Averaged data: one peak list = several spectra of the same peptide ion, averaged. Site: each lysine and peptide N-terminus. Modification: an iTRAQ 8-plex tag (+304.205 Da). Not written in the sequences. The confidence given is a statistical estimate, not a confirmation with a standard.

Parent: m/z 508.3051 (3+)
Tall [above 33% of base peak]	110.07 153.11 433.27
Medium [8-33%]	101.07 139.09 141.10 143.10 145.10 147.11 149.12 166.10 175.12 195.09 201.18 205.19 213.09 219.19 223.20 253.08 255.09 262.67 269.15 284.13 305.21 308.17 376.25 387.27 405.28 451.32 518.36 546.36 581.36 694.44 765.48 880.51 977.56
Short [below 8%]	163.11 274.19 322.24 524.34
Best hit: QLPN(deam)ALGHLVR (99%)
PTMs: deamidation on N4; Formula: C61[13C]7H115N20[15N]O18; Calculated monoisotopic mass: 1521.8934 Da; Share of listed intensity explained: 63%; Protein match: Fructoselysine 6-phosphate deglycase (frlB, P0AC00); Location: 182-192; Stretches of unproven order: none
Peak labels:
ion	m/z
immonium Q	101.07
immonium H	110.07
y1	175.12
int. GH	195.09
int. PN(deam)	213.09
y4^2+	262.67
y2	274.19
int. PN(deam)A	284.13
whole tag	305.21
int. LGH	308.17
y3	387.27
a1	405.28
b1	433.27
a2	518.36
y4	524.34
b2	546.36
y5	581.36
y6	694.44
y7	765.48
y8	880.51
y9	977.56

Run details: Species sampled: Escherichia coli. Fragmented using HCD.